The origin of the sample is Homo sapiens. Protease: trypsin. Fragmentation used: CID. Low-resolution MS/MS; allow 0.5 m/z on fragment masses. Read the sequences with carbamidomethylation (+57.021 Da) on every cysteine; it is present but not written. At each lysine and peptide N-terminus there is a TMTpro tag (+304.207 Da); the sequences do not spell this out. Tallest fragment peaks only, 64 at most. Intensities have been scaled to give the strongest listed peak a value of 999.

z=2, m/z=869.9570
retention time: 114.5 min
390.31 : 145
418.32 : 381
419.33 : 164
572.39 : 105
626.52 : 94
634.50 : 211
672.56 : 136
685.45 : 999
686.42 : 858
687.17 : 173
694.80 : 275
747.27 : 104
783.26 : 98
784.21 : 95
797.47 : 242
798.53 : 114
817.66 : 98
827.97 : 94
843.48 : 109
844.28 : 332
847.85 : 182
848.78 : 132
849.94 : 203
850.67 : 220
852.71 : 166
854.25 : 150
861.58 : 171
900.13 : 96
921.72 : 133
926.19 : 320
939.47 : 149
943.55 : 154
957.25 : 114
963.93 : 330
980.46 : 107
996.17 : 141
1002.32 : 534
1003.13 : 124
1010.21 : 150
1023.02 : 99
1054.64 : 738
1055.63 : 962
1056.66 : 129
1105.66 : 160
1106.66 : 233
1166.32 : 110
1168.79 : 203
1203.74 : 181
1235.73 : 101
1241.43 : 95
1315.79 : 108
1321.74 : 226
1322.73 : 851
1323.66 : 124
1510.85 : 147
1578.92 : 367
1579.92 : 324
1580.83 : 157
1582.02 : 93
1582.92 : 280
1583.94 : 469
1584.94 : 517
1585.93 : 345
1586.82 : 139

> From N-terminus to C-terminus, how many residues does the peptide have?
Number of residues: 12.

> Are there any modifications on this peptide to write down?
No, there is none to report.

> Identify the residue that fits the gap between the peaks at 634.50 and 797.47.
The spacing of 162.97 matches tyrosine (Y), whose residue mass is 163.06.

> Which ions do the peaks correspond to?
y5 = 685.45; b7 = 1054.64; b1 = 418.32; b4 = 797.47; y11 = 1321.74; b3 = 634.50; y9 = 1105.66; b6 = 939.47; a1 = 390.31; b4 M+1 = 798.53; y4 = 572.39

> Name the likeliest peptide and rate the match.
ISEYAADIFYSR
Confidence: 99%